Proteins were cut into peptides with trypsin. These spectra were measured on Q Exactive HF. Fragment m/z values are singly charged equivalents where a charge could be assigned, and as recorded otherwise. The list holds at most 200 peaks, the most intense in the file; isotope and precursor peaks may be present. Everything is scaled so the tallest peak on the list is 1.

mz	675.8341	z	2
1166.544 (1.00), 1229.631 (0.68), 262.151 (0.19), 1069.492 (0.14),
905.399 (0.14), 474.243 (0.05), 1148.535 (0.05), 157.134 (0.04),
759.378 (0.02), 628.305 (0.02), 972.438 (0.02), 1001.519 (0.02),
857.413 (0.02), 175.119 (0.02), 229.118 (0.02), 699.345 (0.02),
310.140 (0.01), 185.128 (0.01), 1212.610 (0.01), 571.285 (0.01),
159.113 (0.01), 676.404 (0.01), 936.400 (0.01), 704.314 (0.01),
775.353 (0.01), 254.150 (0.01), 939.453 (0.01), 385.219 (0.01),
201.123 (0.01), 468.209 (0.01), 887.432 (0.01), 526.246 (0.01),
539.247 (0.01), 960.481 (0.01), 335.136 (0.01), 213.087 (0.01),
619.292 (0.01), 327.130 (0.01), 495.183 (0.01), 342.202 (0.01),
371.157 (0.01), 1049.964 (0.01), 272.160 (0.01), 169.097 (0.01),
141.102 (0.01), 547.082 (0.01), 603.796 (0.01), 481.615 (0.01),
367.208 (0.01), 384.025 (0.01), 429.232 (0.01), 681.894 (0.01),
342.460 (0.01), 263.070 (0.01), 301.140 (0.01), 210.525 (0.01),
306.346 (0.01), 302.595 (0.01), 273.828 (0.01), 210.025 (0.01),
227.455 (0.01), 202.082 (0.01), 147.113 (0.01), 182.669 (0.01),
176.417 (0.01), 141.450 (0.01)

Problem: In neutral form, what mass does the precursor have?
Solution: 1349.654 Da, the result of (m/z minus 1.00728) times 2.

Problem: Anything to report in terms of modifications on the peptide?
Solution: No modification to report.

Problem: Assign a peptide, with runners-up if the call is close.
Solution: IAPPDGTAGPPDSR, probability 99%

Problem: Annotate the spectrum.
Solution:
175.119 y1
262.151 y2
571.285 y5
628.305 y6
699.345 y7
857.413 y9
972.438 y10
1069.492 y11
1166.544 y12
619.292 y13^2+
185.128 b2
526.246 y11-H2O^2+
1148.535 y12-H2O
157.134 a2
141.102 int(AP-CO)
169.097 int(AP)
213.087 int(PD)
310.140 int(PPD)
371.157 int(PDGT)
468.209 int(PPDGT)
539.247 int(PPDGTA)